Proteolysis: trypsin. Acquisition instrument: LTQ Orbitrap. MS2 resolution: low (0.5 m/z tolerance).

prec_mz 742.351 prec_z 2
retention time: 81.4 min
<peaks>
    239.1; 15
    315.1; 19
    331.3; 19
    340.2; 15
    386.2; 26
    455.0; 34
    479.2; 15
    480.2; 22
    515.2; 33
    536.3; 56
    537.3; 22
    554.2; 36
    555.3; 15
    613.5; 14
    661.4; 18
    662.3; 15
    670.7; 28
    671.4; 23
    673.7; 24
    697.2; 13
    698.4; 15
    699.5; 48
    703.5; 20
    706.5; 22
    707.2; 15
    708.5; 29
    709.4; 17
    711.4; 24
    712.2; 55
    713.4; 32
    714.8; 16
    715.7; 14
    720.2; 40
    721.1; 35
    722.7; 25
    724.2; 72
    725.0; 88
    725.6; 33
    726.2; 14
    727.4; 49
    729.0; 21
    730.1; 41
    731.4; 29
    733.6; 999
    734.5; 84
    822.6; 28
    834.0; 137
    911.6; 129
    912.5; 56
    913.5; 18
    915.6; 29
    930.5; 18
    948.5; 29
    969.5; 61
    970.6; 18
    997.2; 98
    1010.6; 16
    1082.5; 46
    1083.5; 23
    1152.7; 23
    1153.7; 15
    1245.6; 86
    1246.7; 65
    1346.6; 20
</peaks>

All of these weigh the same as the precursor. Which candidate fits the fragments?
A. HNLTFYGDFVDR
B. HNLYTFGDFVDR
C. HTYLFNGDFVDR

Choose C, HTYLFNGDFVDR. Totals of matched b and y ions: 6 for A, 5 for B and 12 for C.

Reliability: confident, 99%
Ions assigned: y(4) (536.3) | y(6) (708.5) | y(8) (969.5) | y(9) (1082.5) | y(10) (1245.6) | y(11) (1346.6) | b(2) (239.1) | b(4) (515.2) | b(8) (948.5) | parent-18^2 (733.6) | y(4) isotope (537.3) | y(6) isotope (709.4) | y(8) isotope (970.6) | y(9) isotope (1083.5) | y(10) isotope (1246.7)